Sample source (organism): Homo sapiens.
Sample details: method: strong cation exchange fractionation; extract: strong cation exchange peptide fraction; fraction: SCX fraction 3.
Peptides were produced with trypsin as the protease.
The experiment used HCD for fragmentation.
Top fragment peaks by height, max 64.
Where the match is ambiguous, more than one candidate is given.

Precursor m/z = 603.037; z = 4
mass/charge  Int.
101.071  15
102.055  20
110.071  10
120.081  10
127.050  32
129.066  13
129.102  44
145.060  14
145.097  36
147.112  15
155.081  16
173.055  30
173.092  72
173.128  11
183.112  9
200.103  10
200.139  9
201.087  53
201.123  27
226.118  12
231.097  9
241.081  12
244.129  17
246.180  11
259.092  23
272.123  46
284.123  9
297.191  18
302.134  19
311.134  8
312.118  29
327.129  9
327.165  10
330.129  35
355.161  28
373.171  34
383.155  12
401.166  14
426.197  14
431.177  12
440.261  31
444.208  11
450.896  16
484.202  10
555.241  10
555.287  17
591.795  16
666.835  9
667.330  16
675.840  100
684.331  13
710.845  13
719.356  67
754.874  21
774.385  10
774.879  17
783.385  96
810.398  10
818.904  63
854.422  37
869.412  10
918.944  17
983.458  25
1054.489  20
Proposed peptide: GDVTAEEAAGASPAKANGQEN[Deamidated]GHVK
Est. probability: 99%
Close rivals: nothing close
Elemental formula: C98H157N31O40
Calculated mass: 2408.1204 Da
Backbone bonds with an ion: 20 of 24
From protein: MARCKS-related protein (MARCKSL1, P49006)
Protein positions: 11-35
Observed mass: 2408.119 Da
Fragment annotation: 147.112 y1, 246.180 y2, 440.261 y4, 555.287 y5, 684.331 y6, 869.412 y8, 983.458 y9, 1054.489 y10, 591.795 y11^2+, 675.840 y13^2+, 450.896 y13^3+, 719.356 y14^2+, 754.874 y15^2+, 783.385 y16^2+, 818.904 y17^2+, 854.422 y18^2+, 918.944 y19^2+, 173.055 b2, 272.123 b3, 373.171 b4, 444.208 b5, 129.102 y1-H2O, 666.835 y13-H2O^2+, 667.330 y13-NH3^2+, 710.845 y14-NH3^2+, 774.385 y16-H2O^2+, 774.879 y16-NH3^2+, 810.398 y17-NH3^2+, 355.161 b4-H2O, 426.197 b5-H2O, 555.241 b6-H2O, 145.060 a2, 244.129 a3, 129.066 int. AG, 145.097 int. TA-CO, 155.081 int. TA-H2O, 173.092 int. TA, 173.128 int. VT-CO, 183.112 int. VT-H2O, 200.103 int. AAG, 200.139 int. AK, 201.087 int. AE, 201.123 int. VT, 231.097 int. EE-CO, 241.081 int. EE-H2O, 259.092 int. EE, 284.123 int. TAE-H2O, 297.191 int. PAK, 302.134 int. TAE, 312.118 int. AEE-H2O, 327.165 int. ASPA, 330.129 int. AEE, 401.166 int. AEEA, 431.177 int. TAEE, 101.071 imm Q, 102.055 imm E, 110.071 imm H